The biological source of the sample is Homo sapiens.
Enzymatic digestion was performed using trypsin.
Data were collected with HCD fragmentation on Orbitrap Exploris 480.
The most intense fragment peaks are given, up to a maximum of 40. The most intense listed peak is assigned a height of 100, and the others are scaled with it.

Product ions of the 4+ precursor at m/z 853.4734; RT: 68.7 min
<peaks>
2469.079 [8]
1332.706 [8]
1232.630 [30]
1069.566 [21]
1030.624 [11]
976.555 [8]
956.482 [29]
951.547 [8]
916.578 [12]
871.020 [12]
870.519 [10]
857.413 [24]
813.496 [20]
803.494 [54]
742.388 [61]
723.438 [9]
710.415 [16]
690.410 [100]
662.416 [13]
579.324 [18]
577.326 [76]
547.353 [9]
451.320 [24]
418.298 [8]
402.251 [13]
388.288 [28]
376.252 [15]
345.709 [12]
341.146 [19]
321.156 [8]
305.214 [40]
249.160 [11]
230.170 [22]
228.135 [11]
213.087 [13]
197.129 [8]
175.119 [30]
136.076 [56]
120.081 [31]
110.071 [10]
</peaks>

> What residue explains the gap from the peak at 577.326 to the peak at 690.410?
The step is 113.084; leucine or isoleucine (L/I) has residue mass 113.084 and matches it.

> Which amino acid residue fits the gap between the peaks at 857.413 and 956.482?
For a gap of 99.069, the match is valine (V), with residue mass 99.068.

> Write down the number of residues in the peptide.
The peptide has 24 residues.

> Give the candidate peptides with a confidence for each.
1) [+304.2071]-ASNLLLNYK[+304.2071]NPDQVYLVDYGLAYR | 0.99

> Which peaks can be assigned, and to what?
136.076 Imm-Y, 175.119 y1, 213.087 int(PD), 228.135 int(NL), 305.214 whole tag, 321.156 y2-NH3, 341.146 int(PDQ), 376.252 b1, 547.353 int(K[+304.2071]N), 577.326 b3, 579.324 y5, 662.416 a4, 690.410 b4, 710.415 int(NYK[+304.2071]), 742.388 y6, 803.494 b5, 813.496 b9++, 857.413 y7, 870.519 b10++, 871.020 b10++ isotope, 916.578 b6, 956.482 y8, 976.555 b12++, 1030.624 b7, 1069.566 y9, 1232.630 y10

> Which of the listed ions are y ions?
y1, y5, y6, y7, y8, y9 and y10.